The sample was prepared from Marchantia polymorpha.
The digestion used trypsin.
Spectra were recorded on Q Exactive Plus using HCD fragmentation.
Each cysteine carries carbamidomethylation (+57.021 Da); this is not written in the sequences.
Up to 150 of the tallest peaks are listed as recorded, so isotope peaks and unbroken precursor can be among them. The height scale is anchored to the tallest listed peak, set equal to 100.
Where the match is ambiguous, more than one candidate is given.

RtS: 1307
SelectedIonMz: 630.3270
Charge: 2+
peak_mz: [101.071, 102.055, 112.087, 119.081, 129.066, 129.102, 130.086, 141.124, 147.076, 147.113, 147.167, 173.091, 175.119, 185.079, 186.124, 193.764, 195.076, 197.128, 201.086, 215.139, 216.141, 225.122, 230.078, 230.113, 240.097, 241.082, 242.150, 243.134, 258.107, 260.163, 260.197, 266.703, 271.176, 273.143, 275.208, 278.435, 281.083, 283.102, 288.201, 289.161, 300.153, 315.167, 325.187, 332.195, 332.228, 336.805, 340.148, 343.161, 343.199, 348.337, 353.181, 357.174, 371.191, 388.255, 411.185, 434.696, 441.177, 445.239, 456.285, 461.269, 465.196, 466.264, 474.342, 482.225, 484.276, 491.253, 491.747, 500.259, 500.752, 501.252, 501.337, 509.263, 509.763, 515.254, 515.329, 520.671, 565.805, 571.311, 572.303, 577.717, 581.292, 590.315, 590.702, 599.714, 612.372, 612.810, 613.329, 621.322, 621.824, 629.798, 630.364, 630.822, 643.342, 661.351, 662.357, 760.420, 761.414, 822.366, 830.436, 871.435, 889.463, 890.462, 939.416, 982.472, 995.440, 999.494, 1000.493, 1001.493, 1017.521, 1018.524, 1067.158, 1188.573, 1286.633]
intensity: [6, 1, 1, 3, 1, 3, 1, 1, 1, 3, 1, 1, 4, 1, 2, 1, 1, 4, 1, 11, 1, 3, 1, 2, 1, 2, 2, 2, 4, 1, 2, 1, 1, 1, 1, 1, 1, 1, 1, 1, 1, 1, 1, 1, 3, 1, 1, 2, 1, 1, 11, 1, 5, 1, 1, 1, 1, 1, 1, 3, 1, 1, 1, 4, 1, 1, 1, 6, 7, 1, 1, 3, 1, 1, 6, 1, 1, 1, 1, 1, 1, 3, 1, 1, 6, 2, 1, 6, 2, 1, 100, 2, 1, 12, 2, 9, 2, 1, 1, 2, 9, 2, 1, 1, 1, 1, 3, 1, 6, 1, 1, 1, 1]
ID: ELQEVAEEGKK (0.99)
Modified residues: none | Chemical formula: C53H90N14O21 | Calculated mass: 1258.6405 Da | From protein: Uncharacterized protein (AXG93_4888s1070, A0A176VH96) | Species: Marchantia polymorpha
Ion assignments: 147.113 (y_1) | 275.208 (y_2) | 332.228 (y_3) | 461.269 (y_4) | 590.315 (y_5) | 661.351 (y_6) | 760.420 (y_7) | 889.463 (y_8) | 445.239 (y_8^2) | 1017.521 (y_9) | 509.263 (y_9^2) | 565.805 (y_10^2) | 243.134 (b_2) | 371.191 (b_3) | 129.102 (y_1-H2O) | 130.086 (y_1-NH3) | 572.303 (y_5-H2O) | 643.342 (y_6-H2O) | 1000.493 (y_9-NH3) | 500.259 (y_9-H2O^2) | 500.752 (y_9-NH3^2) | 225.122 (b_2-H2O) | 353.181 (b_3-H2O) | 482.225 (b_4-H2O) | 581.292 (b_5-H2O) | 102.055 (a_1) | 215.139 (a_2) | 343.199 (a_3) | 621.322 (p-H2O^2) | 173.091 (int(AE-CO)) | 186.124 (int(GK)) | 201.086 (int(AE)) | 230.113 (int(QE-CO)) | 240.097 (int(QE-H2O)) | 242.150 (int(LQ)) | 258.107 (int(QE)) | 300.153 (int(EVA)) | 315.167 (int(EGK)) | 357.174 (int(QEV)) | 101.071 (immonium Q) | 216.141 (a_2 M+1) | 501.252 (y_9-NH3^2 M+1) | 509.763 (y_9^2 M+1) | 621.824 (p-H2O^2 M+1) | 662.357 (y_6 M+1) | 890.462 (y_8 M+1) | 1001.493 (y_9-NH3 M+1) | 1018.524 (y_9 M+1)